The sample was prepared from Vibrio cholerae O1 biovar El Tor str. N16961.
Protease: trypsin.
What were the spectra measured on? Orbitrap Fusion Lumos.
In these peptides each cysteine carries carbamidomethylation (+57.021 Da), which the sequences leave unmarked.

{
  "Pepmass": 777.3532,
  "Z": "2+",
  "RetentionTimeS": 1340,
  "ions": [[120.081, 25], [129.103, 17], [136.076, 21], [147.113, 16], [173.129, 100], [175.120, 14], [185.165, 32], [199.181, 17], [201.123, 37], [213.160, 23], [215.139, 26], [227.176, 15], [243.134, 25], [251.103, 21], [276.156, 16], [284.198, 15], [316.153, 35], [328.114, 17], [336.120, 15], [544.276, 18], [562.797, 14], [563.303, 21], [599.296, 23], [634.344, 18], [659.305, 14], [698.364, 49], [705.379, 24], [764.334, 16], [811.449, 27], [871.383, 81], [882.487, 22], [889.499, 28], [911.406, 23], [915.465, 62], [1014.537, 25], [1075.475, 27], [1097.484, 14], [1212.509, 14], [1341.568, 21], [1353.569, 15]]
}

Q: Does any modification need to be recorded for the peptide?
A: Negative.

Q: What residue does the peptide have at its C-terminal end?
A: It is arginine (R).

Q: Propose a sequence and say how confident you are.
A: IVEDWFNDSCIR
Match probability: 99%

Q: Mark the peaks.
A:
120.081 F immonium
175.120 y1
185.165 a2
213.160 b2
764.334 y6
911.406 y7
1097.484 y8
1212.509 y9
1341.568 y10
Probably co-isolated: HVYAQVIAANGSEVIAAASTVEK, 3+, precursor 776.74. Ions: y1 147.113, y2 276.156, y5 563.303, b5 599.296, y6 634.344, b6 698.364, y7 705.379, b7 811.449, b8 882.487, y9 889.499